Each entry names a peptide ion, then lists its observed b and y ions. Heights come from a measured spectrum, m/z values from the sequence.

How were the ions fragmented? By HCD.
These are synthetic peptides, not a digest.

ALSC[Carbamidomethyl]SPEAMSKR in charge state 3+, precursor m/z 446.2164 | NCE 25
576.760=100 <y10++>
453.229=22 <y8++>
818.419=20 <y7>
185.128=18 <b2>
533.244=16 <y9++>
409.713=15 <y7++>
905.451=12 <y8>
592.324=5 <y5>
521.286=4 <y4>
633.302=4 <y11++>
296.665=3 <y5++>
390.246=3 <y3>
175.119=2 <y1>
272.160=2 <b3>
721.366=2 <y6>

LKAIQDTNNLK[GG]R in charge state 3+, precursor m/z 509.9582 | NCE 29
417.257=100 <y2>
644.384=81 <y4>
530.341=62 <y3>
758.427=51 <y5>
175.119=43 <y1>
242.186=39 <b2>
707.892=39 <y11++>
669.393=31 <b6>
974.501=29 <y7>
313.223=21 <b3>
643.844=17 <y10++>
859.474=17 <y6>
551.784=16 <y8++>
998.527=15 <b9>
426.307=14 <b4>
770.441=14 <b7>
884.484=14 <b8>
554.366=12 <b5>
1102.560=11 <y8>
322.696=10 <y4++>
335.200=10 <b6++>
556.309=9 <b10++>
385.724=8 <b7++>
430.241=8 <y6++>
608.326=8 <y9++>
265.674=5 <y3++>
379.717=5 <y5++>
499.767=5 <b9++>
487.754=4 <y7++>
442.745=3 <b8++>
277.687=2 <b5++>

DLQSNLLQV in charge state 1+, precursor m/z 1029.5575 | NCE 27
671.336=100 <b6>
784.420=38 <b7>
558.252=13 <b5>
357.177=12 <b3>
912.479=10 <b8>
246.145=8 <y2>
229.118=5 <b2>
444.209=5 <b4>
673.388=5 <y6>
359.229=4 <y3>
801.446=4 <y7>
472.313=3 <y4>
586.356=2 <y5>

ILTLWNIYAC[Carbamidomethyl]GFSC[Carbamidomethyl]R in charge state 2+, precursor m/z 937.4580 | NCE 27
1020.403=100 <y8>
1247.530=66 <y10>
1433.609=48 <y11>
857.339=47 <y7>
328.223=36 <b3>
1133.487=33 <y9>
786.302=27 <y6>
227.175=20 <b2>
626.271=18 <y5>
422.182=15 <y3>
854.513=12 <b7>
741.429=10 <b6>
1546.693=10 <y12>
441.307=9 <b4>
1647.741=9 <y13>
627.386=8 <b5>
175.119=5 <y1>
569.250=5 <y4>
717.308=5 <y11++>
335.150=4 <y2>
1017.577=2 <b8>
773.850=1 <y12++>

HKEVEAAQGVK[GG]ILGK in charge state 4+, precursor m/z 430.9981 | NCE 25
672.440=100 <y5>
204.134=91 <y2>
475.738=84 <b9++>
430.302=62 <y4>
317.218=59 <y3>
525.272=31 <b10++>
336.724=29 <y5++>
447.227=27 <b8++>
646.341=24 <b11++>
383.198=23 <b7++>
702.883=20 <b12++>
765.389=17 <b7>
147.113=13 <y1>
347.680=13 <b6++>
694.352=13 <b6>
828.530=11 <y7>
386.258=9 <y6++>
514.317=9 <y9++>
950.469=9 <b9>
549.835=7 <y10++>
623.315=7 <b5>
1049.537=7 <b10>
298.487=6 <b8+++>
468.925=6 <b12+++>
771.509=6 <y6>
312.161=5 <b5++>
317.495=5 <b9+++>
414.769=5 <y7++>
494.272=5 <b4>
215.655=4 <y4++>
247.640=4 <b4++>
506.619=4 <b13+++>
893.448=4 <b8>
266.161=3 <b2>
395.204=3 <b3>

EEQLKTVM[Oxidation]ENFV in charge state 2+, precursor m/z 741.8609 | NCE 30
265.155=100 <y2>
387.151=61 <b3>
683.321=60 <b11++>
1218.567=43 <b10>
259.092=29 <b2>
1104.524=24 <b9>
975.482=22 <b8>
500.235=17 <b4>
828.446=17 <b7>
983.487=17 <y8>
729.378=12 <b6>
1096.571=12 <y9>
379.198=8 <y3>
628.330=8 <b5>

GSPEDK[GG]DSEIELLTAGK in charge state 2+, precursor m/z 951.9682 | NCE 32
879.941=100 <y15++>
376.219=73 <y4>
204.134=36 <y2>
275.171=36 <y3>
1175.615=36 <y11>
489.303=31 <y5>
1060.589=29 <y10>
731.430=27 <y7>
602.387=20 <y6>
844.514=14 <y8>
1417.753=13 <y12>
1532.780=13 <y13>
147.113=10 <y1>
728.321=8 <b6>
973.556=7 <y9>
1301.549=6 <b11>
1059.422=5 <b9>
1172.507=5 <b10>
1661.823=5 <y14>
766.894=4 <y13++>
843.348=4 <b7>
1527.717=4 <b13>

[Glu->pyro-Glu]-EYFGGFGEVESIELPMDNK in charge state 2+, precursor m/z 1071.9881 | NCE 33
604.276=100 <y5>
536.214=49 <b5>
479.193=20 <b4>
717.360=18 <y6>
683.282=17 <b6>
740.304=14 <b7>
261.156=13 <y2>
376.183=13 <y3>
846.403=11 <y7>
422.171=10 <b3>
869.346=10 <b8>
147.113=8 <y1>
1046.519=8 <y9>
1175.561=7 <y10>
1274.630=7 <y11>
1460.694=6 <y13>
507.223=5 <y4>
959.487=5 <y8>
968.415=3 <b9>

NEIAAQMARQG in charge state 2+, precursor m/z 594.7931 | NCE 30
832.409=100 <y8>
244.093=87 <b2>
761.372=48 <y7>
357.177=39 <b3>
945.493=39 <y9>
690.335=29 <y6>
562.277=19 <y5>
431.236=15 <y4>
360.199=10 <y3>
428.214=8 <b4>
985.488=4 <b9>
204.098=3 <y2>
499.251=2 <b5>

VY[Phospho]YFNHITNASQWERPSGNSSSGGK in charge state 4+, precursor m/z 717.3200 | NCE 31
925.425=100 <y18++>
343.105=55 <b2>
452.673=55 <b6++>
923.068=45 <y24+++>
782.361=36 <y15++>
842.058=35 <y23+++>
874.901=32 <y17++>
981.967=25 <y19++>
817.880=20 <y16++>
147.113=19 <y1>
674.816=19 <y13++>
877.401=19 <y10>
904.339=19 <b6>
767.280=18 <b5>
506.169=17 <b3>
261.156=13 <y3>
348.188=11 <y4>
204.134=10 <y2>
700.667=10 <y20+++>
738.681=10 <y21+++>
738.845=10 <y14++>
787.704=10 <y22+++>
509.215=9 <b7++>
653.237=8 <b4>
559.739=7 <b8++>
581.776=7 <y12++>
435.220=6 <y5>
616.760=6 <b9++>
522.252=5 <y6>
1050.496=5 <y20++>
1107.518=5 <y21++>
517.255=4 <y11++>
1162.545=4 <y12>
1348.624=3 <y13>
218.114=2 <y5++>